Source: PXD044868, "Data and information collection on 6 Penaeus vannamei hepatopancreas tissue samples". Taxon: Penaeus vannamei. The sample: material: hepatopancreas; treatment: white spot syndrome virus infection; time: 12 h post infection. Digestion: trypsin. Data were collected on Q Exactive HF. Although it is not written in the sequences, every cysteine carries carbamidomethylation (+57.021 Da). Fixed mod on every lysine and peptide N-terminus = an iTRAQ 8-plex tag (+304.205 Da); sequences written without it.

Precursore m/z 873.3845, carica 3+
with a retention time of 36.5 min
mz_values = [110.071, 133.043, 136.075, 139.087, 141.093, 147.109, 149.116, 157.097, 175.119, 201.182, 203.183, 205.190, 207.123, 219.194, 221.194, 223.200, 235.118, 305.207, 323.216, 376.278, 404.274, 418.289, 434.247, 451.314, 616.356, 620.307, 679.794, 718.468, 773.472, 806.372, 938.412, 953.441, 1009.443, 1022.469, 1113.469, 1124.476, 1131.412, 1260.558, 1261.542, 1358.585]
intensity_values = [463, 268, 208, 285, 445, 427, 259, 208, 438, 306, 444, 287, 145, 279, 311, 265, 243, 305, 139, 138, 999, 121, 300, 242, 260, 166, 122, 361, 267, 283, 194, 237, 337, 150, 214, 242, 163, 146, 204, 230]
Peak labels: 175.119 is y(1) +R, 938.412 is y(7), 1009.443 is y(8) +A, 1124.476 is y(9) +D, 1261.542 is y(10) +H, 1358.585 is y(11) +P, 679.794 is y(11)++, 434.247 is b(1) +E, 620.307 is b(3) +GE, 806.372 is b(5) +EG, 953.441 is b(6) +F, 1113.469 is b(7) +C, 1260.558 is b(8) +F, 110.071 is immonium H, 133.043 is immonium C(cam), 136.075 is immonium Y
Candidate sequences:
1) EGEEGFCFPHDAGEYYNHR - 99%
Monoisotopic mass: 2617.1235 Da
Error: +3.1 ppm
Backbone bonds with an ion: 11 of 18
Protein's organism: Penaeus vannamei
Precursor neutral mass: 2617.132 Da
Stretches of unproven order: G2-E3, E4-G5, G13-H18